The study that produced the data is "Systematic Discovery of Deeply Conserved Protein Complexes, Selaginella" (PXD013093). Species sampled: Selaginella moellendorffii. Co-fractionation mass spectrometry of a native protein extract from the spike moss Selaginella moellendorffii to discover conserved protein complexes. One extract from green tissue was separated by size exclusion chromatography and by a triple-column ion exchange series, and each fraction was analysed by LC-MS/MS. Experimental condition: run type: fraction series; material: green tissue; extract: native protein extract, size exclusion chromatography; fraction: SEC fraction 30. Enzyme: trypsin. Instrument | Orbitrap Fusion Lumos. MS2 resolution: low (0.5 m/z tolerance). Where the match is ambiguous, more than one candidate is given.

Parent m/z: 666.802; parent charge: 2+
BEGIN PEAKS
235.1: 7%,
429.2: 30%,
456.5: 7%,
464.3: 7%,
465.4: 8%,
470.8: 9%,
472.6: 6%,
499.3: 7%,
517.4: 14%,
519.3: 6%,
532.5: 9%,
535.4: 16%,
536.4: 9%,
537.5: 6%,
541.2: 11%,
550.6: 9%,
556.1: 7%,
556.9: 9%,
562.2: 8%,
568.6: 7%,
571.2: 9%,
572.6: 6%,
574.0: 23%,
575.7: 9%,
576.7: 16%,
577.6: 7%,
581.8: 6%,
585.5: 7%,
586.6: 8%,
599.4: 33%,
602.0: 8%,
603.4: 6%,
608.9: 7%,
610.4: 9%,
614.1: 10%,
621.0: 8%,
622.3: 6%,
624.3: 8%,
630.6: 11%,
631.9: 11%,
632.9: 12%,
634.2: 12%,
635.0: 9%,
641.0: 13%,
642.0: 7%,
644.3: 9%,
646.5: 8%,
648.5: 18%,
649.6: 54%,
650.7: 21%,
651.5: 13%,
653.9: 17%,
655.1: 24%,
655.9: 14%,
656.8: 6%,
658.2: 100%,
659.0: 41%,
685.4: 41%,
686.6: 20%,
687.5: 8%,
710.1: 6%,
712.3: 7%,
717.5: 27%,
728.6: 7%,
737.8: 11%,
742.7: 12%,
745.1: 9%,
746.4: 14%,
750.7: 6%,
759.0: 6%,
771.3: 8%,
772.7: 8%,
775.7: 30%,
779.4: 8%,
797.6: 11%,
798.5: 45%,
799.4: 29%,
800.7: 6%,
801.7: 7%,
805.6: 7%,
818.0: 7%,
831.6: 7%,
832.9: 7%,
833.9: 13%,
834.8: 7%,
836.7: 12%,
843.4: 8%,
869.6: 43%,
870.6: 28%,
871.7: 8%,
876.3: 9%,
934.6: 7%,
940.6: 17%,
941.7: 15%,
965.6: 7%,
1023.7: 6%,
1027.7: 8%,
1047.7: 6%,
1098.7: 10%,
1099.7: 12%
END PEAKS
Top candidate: FSASAAINDGGWH (0.99)
Formula: C59H81N17O19; Calculated monoisotopic mass: 1331.5895 Da; Matched intensity: 31%; Measured neutral mass: 1331.589 Da; Specificity: one end was not made by the enzyme
What each peak is:
b5 464.3
b6-H2O 517.4
b6 535.4
b7-H2O 630.6
b7 648.5
parent-H2O 2+ 658.2
y6 685.4
y6 13C 686.6
y7 798.5
y7 13C 799.4
y8 869.6
y8 13C 870.6
b10 934.6
y9 940.6
y10 1027.7
y11 1098.7